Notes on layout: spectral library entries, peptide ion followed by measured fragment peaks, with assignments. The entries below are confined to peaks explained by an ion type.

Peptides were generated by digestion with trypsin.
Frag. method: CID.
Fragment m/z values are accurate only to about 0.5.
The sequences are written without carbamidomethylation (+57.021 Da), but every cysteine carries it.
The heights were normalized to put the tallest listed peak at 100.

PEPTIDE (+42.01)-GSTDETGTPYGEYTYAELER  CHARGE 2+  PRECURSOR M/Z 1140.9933
417.1 10 y3
546.3 12 y4
617.3 28 y5
633.1 16 b6
773.1 9 b8-18
780.3 14 y6
791.2 43 b8
792.3 12 b8+i
881.4 19 y7
1033.3 11 b10-18
1044.4 22 y8
1051.4 19 b10
1091.6 35 y19^2
1132.0 11 precursor-18^2
1173.4 10 y9
1230.6 25 y10
1400.5 10 b13
1490.7 100 y12
1491.7 31 y12+i
1501.4 10 b14
1646.7 25 b15-18
1648.8 12 y14
1649.8 9 y14+i
Chance of being right: 99%

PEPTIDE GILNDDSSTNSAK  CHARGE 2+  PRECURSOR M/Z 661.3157
576.3 100 y11^2
607.4 12 y6
611.2 18 b6-17
652.0 53 precursor-18^2
694.3 12 y7
809.4 18 y8
924.3 21 y9
925.3 9 y9+i
1038.4 39 y10
1039.4 14 y10+i
1151.4 12 y11
Chance of being right: 99%

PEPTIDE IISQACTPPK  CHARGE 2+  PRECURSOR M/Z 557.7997
199.2 14 a2
227.1 17 b2
341.1 21 y3
444.7 42 y8^2
549.0 93 precursor-18^2
602.2 14 y5
673.3 16 y6 or b6
756.3 8 b7-18
774.3 15 b7
775.4 7 b7+i
801.3 8 y7
888.4 100 y8
889.4 29 y8+i
Chance of being right: 99%